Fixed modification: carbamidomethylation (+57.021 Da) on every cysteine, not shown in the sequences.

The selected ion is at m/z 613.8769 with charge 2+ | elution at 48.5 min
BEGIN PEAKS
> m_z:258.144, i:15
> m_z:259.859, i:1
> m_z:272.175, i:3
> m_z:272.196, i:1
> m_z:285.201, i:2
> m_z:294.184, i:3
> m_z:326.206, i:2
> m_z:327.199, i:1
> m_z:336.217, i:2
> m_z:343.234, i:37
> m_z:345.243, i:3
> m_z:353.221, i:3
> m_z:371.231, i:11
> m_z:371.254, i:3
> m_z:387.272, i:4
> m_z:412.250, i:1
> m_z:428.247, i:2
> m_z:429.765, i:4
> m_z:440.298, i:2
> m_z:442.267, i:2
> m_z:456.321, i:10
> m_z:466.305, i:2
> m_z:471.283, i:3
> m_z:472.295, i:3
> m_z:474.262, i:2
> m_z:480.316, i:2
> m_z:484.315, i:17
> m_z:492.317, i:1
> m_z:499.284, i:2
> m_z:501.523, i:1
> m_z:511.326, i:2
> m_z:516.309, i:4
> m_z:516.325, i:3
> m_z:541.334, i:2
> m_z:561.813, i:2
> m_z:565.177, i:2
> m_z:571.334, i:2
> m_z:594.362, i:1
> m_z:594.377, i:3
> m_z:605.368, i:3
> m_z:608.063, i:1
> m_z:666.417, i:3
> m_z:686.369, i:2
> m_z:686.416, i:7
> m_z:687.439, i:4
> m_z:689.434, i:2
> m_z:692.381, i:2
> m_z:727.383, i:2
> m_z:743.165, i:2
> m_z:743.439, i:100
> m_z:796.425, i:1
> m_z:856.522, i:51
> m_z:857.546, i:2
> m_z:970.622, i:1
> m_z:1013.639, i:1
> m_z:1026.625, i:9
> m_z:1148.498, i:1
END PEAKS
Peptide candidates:
1) SLGLIGAVEIVR, 99%
Mods: none; Calculated mass: 1225.7394 Da; Bond coverage: 7 of 11; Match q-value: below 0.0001; Protein match: Acetyl ornithine aminotransferase (CCNA_03233, A0A0H3CBV1); Position in protein: 379-390; Order not shown by the fragments: S1-L2, A7-V8, I10-R12
What each peak is: 258.144 b3 | 343.234 a4 | 353.221 b4-H2O | 371.231 b4 | 387.272 y3 | 466.305 b5-H2O | 484.315 b5 | 499.284 y4-NH3 | 516.309 y4 | 541.334 b6 | 594.362 b7-H2O | 605.368 prec-NH3 2+ | 686.416 y6 | 743.439 y7 | 856.522 y8 | 1026.625 y10

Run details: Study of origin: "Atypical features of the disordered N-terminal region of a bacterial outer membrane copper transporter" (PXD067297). This sample is of Caulobacter vibrioides NA1000 origin. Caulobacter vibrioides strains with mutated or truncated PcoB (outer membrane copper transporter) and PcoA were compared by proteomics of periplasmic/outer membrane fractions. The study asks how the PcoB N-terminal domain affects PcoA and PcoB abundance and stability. The sample: strain: NA1000; medium: PYE. Digestion enzyme: trypsin. Acquisition instrument: timsTOF Pro.